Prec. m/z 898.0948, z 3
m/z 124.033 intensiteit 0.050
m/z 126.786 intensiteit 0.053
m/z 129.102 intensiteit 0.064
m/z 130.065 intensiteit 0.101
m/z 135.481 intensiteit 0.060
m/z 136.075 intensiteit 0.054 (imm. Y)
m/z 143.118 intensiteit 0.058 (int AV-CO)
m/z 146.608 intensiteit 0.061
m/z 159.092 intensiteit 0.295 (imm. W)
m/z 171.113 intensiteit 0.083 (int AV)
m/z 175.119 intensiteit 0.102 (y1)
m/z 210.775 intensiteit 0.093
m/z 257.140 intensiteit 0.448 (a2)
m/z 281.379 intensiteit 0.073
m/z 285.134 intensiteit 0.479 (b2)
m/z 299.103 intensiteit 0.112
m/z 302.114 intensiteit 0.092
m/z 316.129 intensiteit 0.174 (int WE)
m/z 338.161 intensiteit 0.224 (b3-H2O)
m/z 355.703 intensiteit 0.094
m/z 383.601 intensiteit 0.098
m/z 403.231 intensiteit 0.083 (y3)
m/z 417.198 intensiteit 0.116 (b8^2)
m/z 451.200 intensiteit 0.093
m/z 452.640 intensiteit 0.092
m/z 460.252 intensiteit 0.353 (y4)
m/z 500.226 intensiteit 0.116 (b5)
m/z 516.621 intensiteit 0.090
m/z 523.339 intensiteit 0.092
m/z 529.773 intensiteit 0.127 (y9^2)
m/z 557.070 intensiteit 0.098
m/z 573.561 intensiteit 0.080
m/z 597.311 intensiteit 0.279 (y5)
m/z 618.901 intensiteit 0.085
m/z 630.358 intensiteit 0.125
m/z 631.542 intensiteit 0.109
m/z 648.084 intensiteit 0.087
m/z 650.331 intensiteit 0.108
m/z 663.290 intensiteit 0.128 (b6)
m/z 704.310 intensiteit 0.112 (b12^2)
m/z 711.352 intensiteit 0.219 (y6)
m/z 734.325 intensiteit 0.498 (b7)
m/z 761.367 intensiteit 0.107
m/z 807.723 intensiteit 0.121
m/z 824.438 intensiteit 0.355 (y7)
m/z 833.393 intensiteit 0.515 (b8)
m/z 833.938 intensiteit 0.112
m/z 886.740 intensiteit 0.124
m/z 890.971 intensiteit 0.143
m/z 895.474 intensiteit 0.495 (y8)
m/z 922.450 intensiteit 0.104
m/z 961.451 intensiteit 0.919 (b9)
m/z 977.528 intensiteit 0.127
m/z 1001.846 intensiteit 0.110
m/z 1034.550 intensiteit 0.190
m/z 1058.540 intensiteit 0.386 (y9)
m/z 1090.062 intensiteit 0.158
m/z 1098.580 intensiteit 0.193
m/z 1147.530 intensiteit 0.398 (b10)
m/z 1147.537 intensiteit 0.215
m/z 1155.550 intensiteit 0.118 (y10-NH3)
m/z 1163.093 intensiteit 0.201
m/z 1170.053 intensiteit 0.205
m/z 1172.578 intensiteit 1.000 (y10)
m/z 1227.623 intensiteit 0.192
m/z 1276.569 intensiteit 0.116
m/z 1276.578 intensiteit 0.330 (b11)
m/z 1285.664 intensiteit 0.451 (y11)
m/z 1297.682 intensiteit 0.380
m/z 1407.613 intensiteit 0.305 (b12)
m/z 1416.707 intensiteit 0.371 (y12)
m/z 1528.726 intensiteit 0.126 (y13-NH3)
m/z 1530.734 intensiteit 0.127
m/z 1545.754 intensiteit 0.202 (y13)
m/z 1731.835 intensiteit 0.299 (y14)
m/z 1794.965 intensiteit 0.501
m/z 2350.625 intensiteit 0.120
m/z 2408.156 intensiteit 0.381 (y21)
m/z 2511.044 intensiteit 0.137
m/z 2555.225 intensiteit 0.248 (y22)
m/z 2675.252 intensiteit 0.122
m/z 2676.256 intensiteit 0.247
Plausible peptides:
1. HFAGSYAVQWEMINYALNHGIDR, probability 0.99
Molecular formula: C122H174N34O34S
Calculated monoisotopic mass: 2691.2652 Da
Cleavages seen: 19 of 22
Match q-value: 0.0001
Order taken from the database: A3-S5, I21-D22

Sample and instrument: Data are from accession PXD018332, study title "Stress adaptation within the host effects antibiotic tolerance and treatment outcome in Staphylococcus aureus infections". Sample organism: Staphylococcus aureus. The study asks how host-mediated stress (acidic pH, neutrophils, murine abscesses) and antibiotic treatment promote antibiotic-tolerant persisters in Staphylococcus aureus. Proteomics of insoluble protein fractions was used to link protein aggregation with dormancy and regrowth. Recorded for this sample: extract: insoluble protein fraction, trypsin digest. The digesting enzyme was trypsin. Recorded on Q Exactive.